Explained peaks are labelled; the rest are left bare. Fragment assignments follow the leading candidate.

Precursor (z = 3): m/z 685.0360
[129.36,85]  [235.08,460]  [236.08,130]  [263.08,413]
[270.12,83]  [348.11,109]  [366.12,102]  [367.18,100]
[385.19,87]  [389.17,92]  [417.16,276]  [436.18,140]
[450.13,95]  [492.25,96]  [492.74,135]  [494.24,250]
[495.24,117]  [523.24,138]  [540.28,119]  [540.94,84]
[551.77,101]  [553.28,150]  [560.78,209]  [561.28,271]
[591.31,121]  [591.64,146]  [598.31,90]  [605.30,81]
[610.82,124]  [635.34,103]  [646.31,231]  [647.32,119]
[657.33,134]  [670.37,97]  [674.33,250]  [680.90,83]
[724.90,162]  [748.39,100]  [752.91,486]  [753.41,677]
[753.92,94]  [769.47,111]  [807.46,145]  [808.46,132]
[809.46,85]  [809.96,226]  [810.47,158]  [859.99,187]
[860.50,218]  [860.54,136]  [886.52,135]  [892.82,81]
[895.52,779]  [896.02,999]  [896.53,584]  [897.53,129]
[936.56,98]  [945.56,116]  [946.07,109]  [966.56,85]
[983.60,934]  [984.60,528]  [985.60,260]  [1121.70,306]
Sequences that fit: not identified

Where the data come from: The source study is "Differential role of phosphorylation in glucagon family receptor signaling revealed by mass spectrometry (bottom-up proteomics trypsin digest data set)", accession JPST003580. The sample derives from Homo sapiens. Proteins were subjected to digestion with trypsin. Fragments were measured at unit resolution, so match them within 0.5 m/z.